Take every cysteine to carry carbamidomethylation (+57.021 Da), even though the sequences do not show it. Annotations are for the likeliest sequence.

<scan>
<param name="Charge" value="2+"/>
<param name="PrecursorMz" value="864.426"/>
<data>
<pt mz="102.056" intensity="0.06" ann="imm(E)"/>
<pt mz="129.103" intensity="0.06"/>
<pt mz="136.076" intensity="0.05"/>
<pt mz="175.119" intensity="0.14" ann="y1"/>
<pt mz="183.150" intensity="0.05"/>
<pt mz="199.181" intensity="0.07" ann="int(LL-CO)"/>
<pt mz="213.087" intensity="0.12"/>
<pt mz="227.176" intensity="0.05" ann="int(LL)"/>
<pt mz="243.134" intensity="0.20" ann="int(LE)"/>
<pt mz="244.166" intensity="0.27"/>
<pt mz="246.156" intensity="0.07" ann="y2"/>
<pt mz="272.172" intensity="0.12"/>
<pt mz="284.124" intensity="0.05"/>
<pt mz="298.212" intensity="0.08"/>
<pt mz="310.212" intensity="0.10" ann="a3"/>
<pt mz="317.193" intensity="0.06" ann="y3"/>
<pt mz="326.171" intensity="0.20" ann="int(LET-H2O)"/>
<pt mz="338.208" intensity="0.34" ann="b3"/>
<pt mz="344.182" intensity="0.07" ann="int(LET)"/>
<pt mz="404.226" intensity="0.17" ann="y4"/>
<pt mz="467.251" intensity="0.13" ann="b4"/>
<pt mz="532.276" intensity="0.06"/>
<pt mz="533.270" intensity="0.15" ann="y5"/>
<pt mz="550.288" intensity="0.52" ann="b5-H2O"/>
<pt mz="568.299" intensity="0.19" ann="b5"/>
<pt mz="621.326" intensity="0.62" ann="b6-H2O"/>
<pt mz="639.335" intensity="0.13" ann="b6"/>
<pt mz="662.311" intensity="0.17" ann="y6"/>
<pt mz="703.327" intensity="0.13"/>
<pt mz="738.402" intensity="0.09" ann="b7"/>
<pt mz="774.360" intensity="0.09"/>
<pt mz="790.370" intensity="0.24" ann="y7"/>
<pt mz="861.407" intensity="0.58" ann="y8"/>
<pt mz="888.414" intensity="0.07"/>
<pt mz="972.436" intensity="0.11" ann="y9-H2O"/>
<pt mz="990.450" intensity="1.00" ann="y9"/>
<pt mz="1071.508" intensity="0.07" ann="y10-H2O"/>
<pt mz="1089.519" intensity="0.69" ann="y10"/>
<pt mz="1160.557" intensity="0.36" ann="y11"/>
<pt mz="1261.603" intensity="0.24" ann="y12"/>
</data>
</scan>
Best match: [Gln->pyro-Glu]-QLLETAVEAQEESAAR
How sure: very high
Elemental formula: C72H118N20O29 | Bond coverage: 13 of 15 | Order not fixed by the main ion series: Q1-L3

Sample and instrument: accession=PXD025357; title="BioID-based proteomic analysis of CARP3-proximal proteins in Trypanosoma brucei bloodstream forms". The origin of the sample is Trypanosoma brucei. The sample: material: cells; time: bloodstream form. Digestion of the proteins employed trypsin. The instrument in this experiment was Q Exactive. Fragments with a clear isotope pattern were recalculated as singly charged ions.